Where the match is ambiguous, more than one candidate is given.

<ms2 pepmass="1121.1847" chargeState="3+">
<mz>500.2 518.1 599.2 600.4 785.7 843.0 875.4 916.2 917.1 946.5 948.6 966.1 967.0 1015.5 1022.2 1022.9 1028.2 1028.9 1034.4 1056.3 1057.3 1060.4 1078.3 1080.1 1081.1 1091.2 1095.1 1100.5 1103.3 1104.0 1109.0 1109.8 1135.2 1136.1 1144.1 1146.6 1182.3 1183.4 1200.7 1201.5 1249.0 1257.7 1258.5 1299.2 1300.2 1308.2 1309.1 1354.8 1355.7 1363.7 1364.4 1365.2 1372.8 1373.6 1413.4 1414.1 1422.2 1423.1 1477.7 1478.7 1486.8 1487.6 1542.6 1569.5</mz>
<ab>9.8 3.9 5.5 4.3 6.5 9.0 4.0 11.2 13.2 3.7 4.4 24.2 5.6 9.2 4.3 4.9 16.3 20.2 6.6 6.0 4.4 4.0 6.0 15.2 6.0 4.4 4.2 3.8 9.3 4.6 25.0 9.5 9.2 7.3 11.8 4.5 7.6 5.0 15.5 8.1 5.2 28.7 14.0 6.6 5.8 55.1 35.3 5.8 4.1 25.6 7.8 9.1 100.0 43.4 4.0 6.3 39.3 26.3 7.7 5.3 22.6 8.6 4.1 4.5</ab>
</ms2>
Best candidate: EMQEVETNLQEVVFDHLHSC[Methylthio]AFQGTPLGR picked at isotope +1
Conf.: strong
Chemical formula: C144H222N40O47S3
Calculated monoisotopic mass: 3359.5373 Da
Share of listed intensity explained: 51%
Bond coverage: 15 of 28
Taxon: Bemisia tabaci
Measured neutral mass: 3360.532 Da (M+1 peak)
Stretches of unproven order: E1-Q3, H16-C20, F22-R29
Fragment ions:
b4-H2O 500.2
b4 518.1
b5-H2O 599.2
y14(2+) 785.7
y15(2+) 843.0
y8 875.4
y16(2+) 916.2
y9 946.5
y17(2+) 966.1
y18(2+) 1015.5
y19(2+) 1080.1
y20-H2O(2+) 1135.2
y20(2+) 1144.1
y21(2+) 1200.7
y22(2+) 1257.7
y23(2+) 1308.2
y24-H2O(2+) 1363.7
y24(2+) 1372.8
y25(2+) 1422.2
y26(2+) 1486.8
y14 1569.5

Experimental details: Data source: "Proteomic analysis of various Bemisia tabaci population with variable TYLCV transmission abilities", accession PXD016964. Sample organism: Bemisia tabaci. Whole-body proteomes of nine laboratory-reared whitefly populations from two cryptic species (MEAM1 and MED) differing in their ability to transmit Tomato yellow leaf curl virus were compared. The aim was to find insect and bacterial symbiont proteins associated with efficient virus transmission, with three biological and three technical replicates per population. Sample conditions: material: whole adult insects; medium: cotton seedlings. Digestion of the proteins employed trypsin. Instrument = LTQ Orbitrap Velos. Fragment m/z values are accurate only to about 0.5.